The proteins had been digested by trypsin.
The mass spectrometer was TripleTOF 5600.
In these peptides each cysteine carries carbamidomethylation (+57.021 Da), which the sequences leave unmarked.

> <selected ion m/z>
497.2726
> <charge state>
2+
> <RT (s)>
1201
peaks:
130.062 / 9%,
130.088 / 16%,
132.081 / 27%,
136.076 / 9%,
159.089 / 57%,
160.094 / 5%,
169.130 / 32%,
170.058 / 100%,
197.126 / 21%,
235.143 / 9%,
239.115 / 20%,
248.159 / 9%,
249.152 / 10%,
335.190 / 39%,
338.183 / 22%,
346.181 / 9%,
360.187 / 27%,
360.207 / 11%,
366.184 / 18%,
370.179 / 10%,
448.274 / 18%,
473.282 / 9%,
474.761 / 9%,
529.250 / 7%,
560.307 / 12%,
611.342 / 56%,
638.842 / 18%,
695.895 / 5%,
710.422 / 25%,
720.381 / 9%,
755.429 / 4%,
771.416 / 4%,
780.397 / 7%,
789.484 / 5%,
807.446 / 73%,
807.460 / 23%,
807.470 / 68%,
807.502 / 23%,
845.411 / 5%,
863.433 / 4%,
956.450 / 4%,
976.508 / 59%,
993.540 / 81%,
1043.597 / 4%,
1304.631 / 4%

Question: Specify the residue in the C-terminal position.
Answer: That is lysine (K).

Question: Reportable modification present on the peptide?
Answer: The answer is no.

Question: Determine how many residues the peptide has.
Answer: The peptide is 8 residues long.

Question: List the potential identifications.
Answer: WPVYLSTK (0.99)

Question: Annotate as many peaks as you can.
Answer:
- 248.159: y2
- 335.190: y3
- 448.274: y4
- 611.342: y5
- 710.422: y6
- 807.460: y7
- 130.088: y1-NH3
- 993.540: precursor
- 560.307: internal-PVYLS
- 136.076: imm. Y
- 159.089: imm. W
- 160.094: imm. W iso1

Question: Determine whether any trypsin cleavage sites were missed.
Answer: Missed cleavages: none.

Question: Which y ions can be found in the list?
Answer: y2, y3, y4, y5, y6 and y7.

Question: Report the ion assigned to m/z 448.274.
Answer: For m/z 448.274, the assignment is y4: the last 4 residues (LSTK), charge 1+.

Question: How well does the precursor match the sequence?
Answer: Theory gives m/z 497.2738; the error is then -2.5 ppm.